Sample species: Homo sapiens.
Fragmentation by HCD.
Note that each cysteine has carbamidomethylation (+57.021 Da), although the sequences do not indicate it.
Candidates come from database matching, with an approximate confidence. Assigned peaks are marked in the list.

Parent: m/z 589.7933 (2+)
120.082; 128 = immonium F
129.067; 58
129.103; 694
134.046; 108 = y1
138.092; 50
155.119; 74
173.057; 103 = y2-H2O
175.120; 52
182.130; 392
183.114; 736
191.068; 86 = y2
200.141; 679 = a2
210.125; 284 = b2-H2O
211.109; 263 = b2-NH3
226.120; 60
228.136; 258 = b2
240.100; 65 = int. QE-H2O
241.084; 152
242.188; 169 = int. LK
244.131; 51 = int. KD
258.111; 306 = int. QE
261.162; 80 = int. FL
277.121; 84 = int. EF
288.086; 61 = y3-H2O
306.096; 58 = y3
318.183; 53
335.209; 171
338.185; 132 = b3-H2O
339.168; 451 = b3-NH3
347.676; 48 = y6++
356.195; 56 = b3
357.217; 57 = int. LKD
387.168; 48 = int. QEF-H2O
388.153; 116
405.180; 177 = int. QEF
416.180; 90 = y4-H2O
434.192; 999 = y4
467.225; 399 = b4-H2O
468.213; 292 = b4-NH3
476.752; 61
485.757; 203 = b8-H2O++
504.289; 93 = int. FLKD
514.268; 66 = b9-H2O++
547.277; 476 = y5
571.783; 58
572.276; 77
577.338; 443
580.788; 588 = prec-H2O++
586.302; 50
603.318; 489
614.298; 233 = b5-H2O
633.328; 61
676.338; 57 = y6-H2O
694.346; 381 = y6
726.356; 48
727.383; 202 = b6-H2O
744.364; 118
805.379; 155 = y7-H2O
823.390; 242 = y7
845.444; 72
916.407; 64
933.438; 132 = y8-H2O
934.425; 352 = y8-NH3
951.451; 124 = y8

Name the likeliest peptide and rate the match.
QVQEFLKDGD [99%]